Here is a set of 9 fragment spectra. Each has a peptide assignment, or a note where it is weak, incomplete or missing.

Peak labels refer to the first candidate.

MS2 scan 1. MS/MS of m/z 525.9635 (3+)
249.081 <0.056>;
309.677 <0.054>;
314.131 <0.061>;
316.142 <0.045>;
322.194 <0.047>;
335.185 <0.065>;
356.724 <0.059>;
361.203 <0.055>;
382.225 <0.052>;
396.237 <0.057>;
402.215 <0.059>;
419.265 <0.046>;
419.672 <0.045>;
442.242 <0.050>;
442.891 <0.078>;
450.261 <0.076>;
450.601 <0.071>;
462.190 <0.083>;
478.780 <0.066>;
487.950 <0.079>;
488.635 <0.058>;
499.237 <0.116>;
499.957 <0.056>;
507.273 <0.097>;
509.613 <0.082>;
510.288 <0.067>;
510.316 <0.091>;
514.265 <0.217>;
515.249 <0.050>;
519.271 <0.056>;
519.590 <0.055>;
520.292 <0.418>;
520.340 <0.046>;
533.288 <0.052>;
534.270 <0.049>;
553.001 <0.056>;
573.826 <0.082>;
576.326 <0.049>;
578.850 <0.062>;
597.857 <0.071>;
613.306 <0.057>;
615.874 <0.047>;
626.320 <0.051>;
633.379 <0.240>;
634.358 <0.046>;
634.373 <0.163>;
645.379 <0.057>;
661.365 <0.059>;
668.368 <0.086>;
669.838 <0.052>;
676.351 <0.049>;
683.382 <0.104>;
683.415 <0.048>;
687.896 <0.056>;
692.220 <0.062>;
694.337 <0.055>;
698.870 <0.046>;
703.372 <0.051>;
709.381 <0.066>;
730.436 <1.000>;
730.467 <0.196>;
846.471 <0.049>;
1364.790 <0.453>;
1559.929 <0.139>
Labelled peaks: 730.44 -> y6, 1364.79 -> y12, 520.29 -> y4, 633.38 -> y5, 487.95 -> y13(3+), 578.85 -> y10(2+), 402.22 -> y3-NH3, 533.29 -> b5, 846.47 -> b8
Best hit: NPHALGQKPLTFPR
Confidence: 0.85

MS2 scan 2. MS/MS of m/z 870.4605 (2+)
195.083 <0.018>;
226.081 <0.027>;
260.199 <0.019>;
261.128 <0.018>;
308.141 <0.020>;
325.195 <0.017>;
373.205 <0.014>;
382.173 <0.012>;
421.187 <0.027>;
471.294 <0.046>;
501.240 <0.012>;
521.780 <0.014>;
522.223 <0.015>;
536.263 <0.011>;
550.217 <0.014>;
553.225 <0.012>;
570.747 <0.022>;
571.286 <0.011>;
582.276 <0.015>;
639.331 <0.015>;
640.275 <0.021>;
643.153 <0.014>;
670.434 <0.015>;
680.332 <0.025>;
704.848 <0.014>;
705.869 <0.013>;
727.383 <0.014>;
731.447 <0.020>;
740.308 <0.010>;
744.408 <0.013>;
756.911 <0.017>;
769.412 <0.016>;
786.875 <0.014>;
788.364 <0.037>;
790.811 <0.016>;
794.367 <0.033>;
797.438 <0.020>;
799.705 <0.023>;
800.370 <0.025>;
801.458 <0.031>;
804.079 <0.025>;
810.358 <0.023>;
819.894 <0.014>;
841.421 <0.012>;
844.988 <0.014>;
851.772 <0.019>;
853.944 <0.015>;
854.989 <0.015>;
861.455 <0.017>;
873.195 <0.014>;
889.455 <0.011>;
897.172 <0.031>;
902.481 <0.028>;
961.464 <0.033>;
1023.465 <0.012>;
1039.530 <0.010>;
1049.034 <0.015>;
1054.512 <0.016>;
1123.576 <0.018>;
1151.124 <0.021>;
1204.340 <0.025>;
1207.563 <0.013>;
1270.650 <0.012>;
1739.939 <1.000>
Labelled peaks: none made
Best hit: no peptide assigned

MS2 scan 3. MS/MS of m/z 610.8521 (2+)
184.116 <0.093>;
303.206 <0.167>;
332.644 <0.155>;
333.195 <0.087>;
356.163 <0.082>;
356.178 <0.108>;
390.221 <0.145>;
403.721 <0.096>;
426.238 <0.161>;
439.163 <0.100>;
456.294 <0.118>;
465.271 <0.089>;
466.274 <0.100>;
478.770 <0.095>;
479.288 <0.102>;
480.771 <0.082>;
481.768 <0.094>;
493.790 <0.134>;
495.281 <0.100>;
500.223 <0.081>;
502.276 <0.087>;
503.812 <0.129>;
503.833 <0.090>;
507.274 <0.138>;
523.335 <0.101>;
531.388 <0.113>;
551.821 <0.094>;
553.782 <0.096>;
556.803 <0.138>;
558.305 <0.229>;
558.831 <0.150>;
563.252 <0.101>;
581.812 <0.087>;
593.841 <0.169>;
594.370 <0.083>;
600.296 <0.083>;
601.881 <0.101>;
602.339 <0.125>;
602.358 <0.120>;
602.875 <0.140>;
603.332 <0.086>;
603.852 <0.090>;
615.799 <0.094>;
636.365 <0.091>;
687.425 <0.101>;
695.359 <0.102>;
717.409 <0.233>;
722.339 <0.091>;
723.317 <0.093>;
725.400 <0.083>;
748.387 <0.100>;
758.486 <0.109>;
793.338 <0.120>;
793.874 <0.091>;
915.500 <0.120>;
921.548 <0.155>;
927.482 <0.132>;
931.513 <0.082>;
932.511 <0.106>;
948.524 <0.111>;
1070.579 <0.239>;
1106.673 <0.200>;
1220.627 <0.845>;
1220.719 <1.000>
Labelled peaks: 303.21 -> y3, 921.55 -> y9, 602.34 -> prec-NH3(2+), 758.49 -> y8
Best hit: (+57.02)-NKYVGVSLVGK
Confidence: 0.20
Next best: NK(+57.02)YVGVSLVGK (0.20)
Localization is not certain.

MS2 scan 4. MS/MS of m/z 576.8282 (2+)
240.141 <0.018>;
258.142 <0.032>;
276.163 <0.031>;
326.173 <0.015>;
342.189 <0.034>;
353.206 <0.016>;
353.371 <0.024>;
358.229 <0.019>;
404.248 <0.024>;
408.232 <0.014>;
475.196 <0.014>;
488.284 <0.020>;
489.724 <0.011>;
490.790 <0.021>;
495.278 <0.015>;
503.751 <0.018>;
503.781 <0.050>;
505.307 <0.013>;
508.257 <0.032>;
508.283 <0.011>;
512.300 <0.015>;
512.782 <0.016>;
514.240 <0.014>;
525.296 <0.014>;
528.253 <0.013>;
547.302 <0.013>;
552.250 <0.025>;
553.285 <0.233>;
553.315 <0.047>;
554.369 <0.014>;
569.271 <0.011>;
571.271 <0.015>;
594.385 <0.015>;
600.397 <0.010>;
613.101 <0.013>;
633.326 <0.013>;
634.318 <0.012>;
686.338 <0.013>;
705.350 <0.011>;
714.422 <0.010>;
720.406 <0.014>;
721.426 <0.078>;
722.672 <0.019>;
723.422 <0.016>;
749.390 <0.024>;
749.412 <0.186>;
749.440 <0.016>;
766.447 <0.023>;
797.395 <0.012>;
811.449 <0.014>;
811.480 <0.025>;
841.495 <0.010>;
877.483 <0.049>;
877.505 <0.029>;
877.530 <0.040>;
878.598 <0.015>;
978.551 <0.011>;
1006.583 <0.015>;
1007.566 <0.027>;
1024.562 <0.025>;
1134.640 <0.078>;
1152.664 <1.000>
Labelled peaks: 1152.66 -> prec, 553.29 -> b5, 749.41 -> b7, 503.78 -> b9(2+), 342.19 -> b3, 258.14 -> y2-H2O, 276.16 -> y2, 877.51 -> b8, 811.48 -> y7, 404.25 -> y3, 525.30 -> a5, 633.33 -> b6-NH3, 714.42 -> y6
Best hit: (+57.02)-GARPNPVKEK
Confidence: 0.50

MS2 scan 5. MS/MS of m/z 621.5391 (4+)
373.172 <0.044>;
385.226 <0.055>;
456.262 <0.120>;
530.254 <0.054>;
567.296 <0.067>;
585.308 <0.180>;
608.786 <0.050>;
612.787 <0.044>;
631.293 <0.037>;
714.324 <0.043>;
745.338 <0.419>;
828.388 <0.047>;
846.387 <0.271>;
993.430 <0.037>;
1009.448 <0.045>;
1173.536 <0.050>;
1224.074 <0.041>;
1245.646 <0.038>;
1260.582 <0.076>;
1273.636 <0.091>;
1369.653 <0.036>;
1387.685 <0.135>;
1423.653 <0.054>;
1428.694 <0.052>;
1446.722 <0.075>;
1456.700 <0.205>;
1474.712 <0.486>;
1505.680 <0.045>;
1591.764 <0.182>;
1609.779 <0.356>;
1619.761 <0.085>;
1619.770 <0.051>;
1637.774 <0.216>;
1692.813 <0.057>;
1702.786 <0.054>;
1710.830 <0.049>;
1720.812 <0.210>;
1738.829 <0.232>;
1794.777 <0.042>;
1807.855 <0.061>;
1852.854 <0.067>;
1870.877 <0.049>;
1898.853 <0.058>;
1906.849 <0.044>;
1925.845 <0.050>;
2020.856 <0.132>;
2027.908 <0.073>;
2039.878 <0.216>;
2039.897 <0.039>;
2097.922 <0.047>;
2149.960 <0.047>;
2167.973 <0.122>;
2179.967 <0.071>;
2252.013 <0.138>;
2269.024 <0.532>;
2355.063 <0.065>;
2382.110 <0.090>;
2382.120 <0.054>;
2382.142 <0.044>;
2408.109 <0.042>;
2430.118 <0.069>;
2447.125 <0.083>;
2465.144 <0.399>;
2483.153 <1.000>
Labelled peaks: none made
Best hit: no peptide assigned

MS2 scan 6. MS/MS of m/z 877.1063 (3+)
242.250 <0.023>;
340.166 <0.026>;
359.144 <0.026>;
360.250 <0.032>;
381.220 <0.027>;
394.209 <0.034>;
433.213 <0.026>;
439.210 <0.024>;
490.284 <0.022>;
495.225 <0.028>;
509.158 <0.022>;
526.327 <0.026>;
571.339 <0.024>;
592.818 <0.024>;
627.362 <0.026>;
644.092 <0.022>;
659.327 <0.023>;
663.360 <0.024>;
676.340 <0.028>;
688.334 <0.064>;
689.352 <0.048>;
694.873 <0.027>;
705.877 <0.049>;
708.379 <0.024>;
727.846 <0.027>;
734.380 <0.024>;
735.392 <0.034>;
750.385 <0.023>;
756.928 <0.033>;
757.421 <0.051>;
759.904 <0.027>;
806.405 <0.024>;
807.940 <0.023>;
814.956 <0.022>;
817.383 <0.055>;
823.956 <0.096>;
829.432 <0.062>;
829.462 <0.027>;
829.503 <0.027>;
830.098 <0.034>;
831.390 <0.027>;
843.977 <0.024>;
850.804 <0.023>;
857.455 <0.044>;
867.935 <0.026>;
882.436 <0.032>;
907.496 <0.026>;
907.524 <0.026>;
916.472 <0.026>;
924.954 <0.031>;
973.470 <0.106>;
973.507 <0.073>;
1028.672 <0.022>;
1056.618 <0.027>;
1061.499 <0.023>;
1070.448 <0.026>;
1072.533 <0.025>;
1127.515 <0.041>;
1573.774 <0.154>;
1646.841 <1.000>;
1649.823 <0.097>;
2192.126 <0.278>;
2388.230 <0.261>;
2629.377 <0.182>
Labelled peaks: 2192.13 -> y20, 2388.23 -> y22, 973.47 -> y9, 688.33 -> y6, 817.38 -> y7, 705.88 -> b13(2+), 857.46 -> b16(2+), 381.22 -> int(PVPS), 433.21 -> int(EFVG), 1072.53 -> y10
Best hit: (+57.02)-SPPVPSLFGKDVEFVGVEPEGTER
Confidence: 0.20
Next best: SPPVPSLFGK(+57.02)DVEFVGVEPEGTER (0.05)
Localization is not certain.

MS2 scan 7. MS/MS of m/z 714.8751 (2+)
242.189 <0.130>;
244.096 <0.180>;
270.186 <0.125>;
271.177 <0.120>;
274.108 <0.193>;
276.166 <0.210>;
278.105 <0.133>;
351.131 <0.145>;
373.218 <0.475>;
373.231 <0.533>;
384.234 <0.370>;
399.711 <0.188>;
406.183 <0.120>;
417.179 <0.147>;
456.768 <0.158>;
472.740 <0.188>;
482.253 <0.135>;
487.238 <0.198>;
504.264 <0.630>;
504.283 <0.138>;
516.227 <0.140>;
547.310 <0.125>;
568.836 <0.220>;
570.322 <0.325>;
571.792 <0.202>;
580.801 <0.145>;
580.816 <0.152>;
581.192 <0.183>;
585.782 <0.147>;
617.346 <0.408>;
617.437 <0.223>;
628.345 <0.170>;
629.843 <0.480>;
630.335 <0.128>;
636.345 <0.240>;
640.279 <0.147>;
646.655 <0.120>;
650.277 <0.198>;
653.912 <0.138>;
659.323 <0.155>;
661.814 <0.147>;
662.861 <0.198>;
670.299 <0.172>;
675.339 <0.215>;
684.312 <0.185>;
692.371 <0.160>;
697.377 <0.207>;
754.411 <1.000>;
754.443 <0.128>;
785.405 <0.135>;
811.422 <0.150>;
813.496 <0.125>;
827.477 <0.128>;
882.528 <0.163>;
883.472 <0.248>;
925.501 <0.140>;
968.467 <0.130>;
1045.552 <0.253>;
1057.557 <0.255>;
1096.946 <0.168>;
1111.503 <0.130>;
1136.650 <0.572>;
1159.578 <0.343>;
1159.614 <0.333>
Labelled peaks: 754.41 -> y6, 504.26 -> y4, 373.22 -> y3, 617.35 -> y5, 384.23 -> b3, 1159.58 -> y9, 1045.55 -> y8, 675.34 -> b5, 276.17 -> y2, 487.24 -> y4-NH3, 925.50 -> b7, 242.19 -> a2, 270.19 -> b2
Best hit: (+57.02)-LVNYQHLMPTR
Confidence: 0.70

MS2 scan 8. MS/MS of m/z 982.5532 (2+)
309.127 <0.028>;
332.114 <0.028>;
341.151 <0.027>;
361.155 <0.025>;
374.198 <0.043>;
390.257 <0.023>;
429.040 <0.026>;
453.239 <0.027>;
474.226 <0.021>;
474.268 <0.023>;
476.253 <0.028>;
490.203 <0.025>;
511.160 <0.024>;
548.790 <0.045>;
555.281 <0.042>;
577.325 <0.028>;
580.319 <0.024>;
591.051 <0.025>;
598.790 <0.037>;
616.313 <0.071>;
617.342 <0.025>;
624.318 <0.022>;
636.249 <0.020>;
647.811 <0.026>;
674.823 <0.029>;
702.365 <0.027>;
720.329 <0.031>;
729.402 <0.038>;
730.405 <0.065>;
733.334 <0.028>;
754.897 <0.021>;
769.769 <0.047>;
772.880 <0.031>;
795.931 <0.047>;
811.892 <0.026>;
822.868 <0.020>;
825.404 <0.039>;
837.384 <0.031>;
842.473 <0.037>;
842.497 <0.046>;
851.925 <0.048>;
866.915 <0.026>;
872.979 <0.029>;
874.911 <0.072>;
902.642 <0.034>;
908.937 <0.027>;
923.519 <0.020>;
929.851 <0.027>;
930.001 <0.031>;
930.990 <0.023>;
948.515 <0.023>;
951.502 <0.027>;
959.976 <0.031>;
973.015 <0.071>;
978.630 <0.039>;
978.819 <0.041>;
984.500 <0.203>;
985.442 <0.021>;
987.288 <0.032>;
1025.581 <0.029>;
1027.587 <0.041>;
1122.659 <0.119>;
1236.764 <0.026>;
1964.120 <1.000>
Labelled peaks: 1964.12 -> prec, 616.31 -> b5, 729.40 -> b6, 842.47 -> b7, 1025.58 -> y9, 453.24 -> b4
Best hit: (+57.02)-APQVYILPPPAEQLSRK
Confidence: 0.40

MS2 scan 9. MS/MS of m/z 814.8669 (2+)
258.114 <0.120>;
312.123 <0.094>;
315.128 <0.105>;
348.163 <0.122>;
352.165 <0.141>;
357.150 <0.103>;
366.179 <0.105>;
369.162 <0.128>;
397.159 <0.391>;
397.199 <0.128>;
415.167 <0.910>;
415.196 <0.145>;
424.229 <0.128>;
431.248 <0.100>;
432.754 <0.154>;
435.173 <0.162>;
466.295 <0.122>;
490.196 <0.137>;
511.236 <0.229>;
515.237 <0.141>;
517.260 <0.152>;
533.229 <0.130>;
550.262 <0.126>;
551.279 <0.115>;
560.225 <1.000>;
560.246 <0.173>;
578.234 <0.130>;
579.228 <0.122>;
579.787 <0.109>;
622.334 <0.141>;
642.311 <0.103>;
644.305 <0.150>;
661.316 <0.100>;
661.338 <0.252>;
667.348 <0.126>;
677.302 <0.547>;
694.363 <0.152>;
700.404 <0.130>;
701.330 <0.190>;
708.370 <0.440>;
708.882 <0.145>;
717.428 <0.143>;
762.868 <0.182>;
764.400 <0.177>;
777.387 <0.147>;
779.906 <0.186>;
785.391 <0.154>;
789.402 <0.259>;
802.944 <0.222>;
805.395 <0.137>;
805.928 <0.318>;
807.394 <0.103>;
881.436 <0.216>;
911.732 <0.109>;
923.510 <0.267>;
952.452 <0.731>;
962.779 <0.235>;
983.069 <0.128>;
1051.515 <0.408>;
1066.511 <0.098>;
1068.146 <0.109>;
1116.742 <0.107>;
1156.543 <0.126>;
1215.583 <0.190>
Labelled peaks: 560.23 -> b5-H2O, 415.17 -> b4, 952.45 -> y8, 677.30 -> b6, 1051.52 -> y9, 397.16 -> b4-H2O, 517.26 -> y9-H2O(2+), 644.31 -> y6-NH3, 533.23 -> y5, 578.23 -> b5, 258.11 -> y2-H2O, 661.32 -> y6
Best hit: C(+39.99)GLTYVYQKEGAQE
Confidence: 0.35

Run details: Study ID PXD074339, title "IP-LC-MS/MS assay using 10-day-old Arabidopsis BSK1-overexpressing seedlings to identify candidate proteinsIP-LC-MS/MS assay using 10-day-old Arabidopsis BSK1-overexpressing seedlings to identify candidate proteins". The material is from Arabidopsis thaliana. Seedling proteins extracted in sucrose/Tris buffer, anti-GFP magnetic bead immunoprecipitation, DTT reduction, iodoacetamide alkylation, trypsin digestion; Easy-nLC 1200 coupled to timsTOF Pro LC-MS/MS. Sample conditions: material: seedlings; time: 10 days; extract: anti-GFP immunoprecipitation. The digestion used trypsin. Mass spectrometer: timsTOF Pro. Fragmentation method: CID.